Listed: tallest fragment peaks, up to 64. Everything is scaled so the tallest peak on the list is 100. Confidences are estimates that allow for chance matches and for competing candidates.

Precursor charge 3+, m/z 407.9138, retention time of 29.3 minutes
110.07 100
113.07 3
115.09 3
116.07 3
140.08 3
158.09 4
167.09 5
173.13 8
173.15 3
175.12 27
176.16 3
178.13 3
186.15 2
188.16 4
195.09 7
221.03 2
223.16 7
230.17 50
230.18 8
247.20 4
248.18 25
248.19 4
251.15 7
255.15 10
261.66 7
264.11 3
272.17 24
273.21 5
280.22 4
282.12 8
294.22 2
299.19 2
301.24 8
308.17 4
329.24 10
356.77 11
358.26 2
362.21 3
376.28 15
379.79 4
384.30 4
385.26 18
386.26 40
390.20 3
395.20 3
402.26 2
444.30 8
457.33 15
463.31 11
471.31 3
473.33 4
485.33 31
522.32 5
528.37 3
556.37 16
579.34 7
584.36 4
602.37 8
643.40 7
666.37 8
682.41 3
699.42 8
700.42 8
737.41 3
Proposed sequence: [+229.1629]-VGVASGHLPR
Probability: 99%
Formula: C51[13C]4H93N16[15N]O14; Precursor error: +0.3 ppm; Bonds covered: 9 of 9; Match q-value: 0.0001; Protein match: B box and SPRY domain-containing protein (BSPRY, Q5W0U4); Residues: 300-309; Protein's organism: Homo sapiens
Ions assigned:
- 110.07: immonium H
- 158.09: y1-NH3
- 167.09: internal GH-CO
- 175.12: y1
- 195.09: internal GH
- 223.16: internal HL-CO
- 230.17: intact tag
- 251.15: internal HL
- 255.15: y2-NH3
- 261.66: y4^2+
- 264.11: internal SGH-H2O
- 272.17: y2
- 282.12: internal SGH
- 301.24: a1
- 308.17: internal GHL
- 329.24: b1
- 358.26: a2
- 385.26: y3
- 386.26: b2
- 395.20: internal SGHL
- 457.33: a3
- 485.33: b3
- 522.32: y4
- 528.37: a4
- 556.37: b4
- 579.34: y5
- 643.40: b5
- 666.37: y6
- 682.41: b6-H2O
- 700.42: b6
- 737.41: y7

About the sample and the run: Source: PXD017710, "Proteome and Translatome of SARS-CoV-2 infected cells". The sample analysed here came from Homo sapiens. Experimental condition: run type: fraction series; material: cells; fraction: 8. Digestion: trypsin. Mass spectrometer Q Exactive HF, fragmentation HCD.